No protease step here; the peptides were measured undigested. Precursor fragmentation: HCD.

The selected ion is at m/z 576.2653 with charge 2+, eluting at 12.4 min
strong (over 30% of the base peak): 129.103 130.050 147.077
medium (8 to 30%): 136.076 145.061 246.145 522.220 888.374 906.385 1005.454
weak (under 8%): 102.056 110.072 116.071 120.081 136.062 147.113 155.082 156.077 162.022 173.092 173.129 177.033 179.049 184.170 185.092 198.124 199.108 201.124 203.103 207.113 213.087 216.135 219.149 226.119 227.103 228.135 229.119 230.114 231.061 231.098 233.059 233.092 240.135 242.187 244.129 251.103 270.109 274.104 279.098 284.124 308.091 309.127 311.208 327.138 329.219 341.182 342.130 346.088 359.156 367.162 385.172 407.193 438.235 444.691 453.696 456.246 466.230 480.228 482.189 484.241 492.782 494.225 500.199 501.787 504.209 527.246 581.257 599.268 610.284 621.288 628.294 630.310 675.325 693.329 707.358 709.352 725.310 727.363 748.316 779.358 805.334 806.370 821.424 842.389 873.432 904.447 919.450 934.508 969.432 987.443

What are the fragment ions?
102.06 E immonium; 130.05 y(1)-NH3; 136.08 Y immonium; 147.08 y(1); 173.13 TV-CO internal; 185.09 DP-CO internal; 199.11 PE-CO internal; 201.12 TV internal; 213.09 DP internal; 216.14 DK-CO internal; 227.10 PE internal; 228.14 y(2)-H2O; 229.12 y(2)-NH3; 244.13 DK internal; 246.15 y(2); 251.10 a(2); 279.10 b(2); 284.12 PEG internal; 341.18 KDP internal; 342.13 DPE internal; 359.16 DKD internal; 385.17 PEGT internal; 407.19 b(3); 444.69 b(8)-H2O++; 453.70 b(8)++; 484.24 PEGTV internal; 494.23 b(9)-H2O++; 504.21 b(4)-H2O; 522.22 b(4); 630.31 y(6); 748.32 b(6); 805.33 b(7); 873.43 y(8); 888.37 b(8)-H2O; 906.39 b(8); 987.44 b(9)-H2O; 1005.45 b(9)

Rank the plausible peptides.
YDKDPEGTVQ
Est. probability: 0.99
Other contenders: none in contention

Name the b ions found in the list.
b2, b3, b4, b6, b7, b8 and b9.

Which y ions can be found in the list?
y1, y2, y6 and y8.

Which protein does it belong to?
Cysteine-rich protein 2 (Crip2, Q9DCT8), residues 198 to 207.

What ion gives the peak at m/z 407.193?
m/z 407.193 is assigned as b(3), that is, the first 3 residues (YDK), charge 1+.